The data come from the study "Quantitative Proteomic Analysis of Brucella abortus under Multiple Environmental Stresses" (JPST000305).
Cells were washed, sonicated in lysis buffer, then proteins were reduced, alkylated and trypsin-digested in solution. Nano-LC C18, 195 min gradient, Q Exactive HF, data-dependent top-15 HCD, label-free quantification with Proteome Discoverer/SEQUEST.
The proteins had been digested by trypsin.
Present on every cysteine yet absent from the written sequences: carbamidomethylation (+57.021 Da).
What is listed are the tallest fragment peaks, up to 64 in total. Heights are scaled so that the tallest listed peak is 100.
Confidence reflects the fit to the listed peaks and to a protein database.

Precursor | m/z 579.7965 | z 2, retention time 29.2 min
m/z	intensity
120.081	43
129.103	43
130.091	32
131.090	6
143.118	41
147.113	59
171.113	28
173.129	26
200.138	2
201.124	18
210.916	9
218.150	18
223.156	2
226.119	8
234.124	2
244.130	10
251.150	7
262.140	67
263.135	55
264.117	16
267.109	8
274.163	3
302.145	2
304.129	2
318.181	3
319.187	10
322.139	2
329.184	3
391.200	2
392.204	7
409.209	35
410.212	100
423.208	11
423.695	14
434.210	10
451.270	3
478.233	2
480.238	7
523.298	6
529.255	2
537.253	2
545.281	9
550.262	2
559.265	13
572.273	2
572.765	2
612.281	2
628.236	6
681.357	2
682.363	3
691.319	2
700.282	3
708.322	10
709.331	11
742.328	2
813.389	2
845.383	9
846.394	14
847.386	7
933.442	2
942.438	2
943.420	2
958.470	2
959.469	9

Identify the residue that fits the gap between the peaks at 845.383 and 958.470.
Observed 113.087, residue mass 113.084, matched to leucine or isoleucine (L/I).

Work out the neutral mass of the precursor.
(m/z − 1.00728) × 2 = 1157.578 Da.

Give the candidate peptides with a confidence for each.
SLLHETMEAK 99%

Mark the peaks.
129.103 -> y1-H2O+; 147.113 -> y1+; 173.129 -> a2+; 200.138 -> y2-H2O+; 201.124 -> b2+; 218.150 -> y2+; 329.184 -> y3-H2O+; 451.270 -> b4+; 478.233 -> y4+; 681.357 -> b6+; 708.322 -> y6+; 845.383 -> y7+; 958.470 -> y8+